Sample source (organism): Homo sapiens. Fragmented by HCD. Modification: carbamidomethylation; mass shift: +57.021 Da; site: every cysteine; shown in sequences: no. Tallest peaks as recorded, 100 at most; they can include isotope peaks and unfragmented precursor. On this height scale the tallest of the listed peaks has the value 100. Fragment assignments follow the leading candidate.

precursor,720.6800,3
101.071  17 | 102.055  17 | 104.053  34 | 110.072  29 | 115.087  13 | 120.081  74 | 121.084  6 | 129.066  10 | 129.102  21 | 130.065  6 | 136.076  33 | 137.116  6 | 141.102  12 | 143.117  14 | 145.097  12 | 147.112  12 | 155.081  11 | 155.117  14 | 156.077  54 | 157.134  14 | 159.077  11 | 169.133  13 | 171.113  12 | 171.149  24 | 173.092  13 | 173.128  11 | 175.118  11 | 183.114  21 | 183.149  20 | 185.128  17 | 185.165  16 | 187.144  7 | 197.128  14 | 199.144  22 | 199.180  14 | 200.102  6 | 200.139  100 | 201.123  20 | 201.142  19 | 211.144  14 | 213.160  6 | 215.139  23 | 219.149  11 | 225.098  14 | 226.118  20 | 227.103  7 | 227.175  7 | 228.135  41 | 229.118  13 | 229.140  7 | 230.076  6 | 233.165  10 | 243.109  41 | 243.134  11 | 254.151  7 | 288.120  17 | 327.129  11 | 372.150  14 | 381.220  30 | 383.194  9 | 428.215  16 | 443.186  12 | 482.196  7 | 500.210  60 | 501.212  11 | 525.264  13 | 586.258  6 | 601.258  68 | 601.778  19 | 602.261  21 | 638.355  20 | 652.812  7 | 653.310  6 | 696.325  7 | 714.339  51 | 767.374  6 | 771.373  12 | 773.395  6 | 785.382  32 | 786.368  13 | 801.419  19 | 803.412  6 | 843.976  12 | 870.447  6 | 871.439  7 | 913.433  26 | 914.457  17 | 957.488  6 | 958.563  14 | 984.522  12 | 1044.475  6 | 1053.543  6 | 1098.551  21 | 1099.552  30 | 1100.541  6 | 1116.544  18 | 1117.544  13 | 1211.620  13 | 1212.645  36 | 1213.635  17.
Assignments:
156.077 y1
243.109 y2
372.150 y3
443.186 y4
500.210 y5
601.258 y6
714.339 y7
785.382 y8
913.433 y10
1044.475 y11
199.144 b2
428.215 b4
525.264 b5
638.355 b6
801.419 b7
1116.544 b10
225.098 y2-18
482.196 y5-18
696.325 y7-18
767.374 y8-18
984.522 b9-17
1098.551 b10-18
1099.552 b10-17
171.149 a2
101.071 int. GA-28
129.066 int. GA
157.134 int. AL-28
159.077 int. TG
173.128 int. LS-28
183.114 int. LS-18
183.149 int. PI-28
185.128 int. AL
187.144 int. LT-28
197.128 int. LT-18
200.102 int. GAA
201.123 int. LS
211.144 int. PI
215.139 int. LT
230.076 int. DN
288.120 int. AES
327.129 int. DNP
102.055 imm. E
104.053 imm. M
110.072 imm. H
136.076 imm. Y
501.212 y5+i
602.261 y6+i
1117.544 b10+i
Putative peptide: VVDNPIYLSDMGAALTGAESH - 99%
PTMs: none; Molecular formula: C93H146N24O33S; Backbone bonds with an ion: 15 of 20; From protein: Lon protease homolog, mitochondrial (LONP1, P36776); Residues: 324-344; Species: Homo sapiens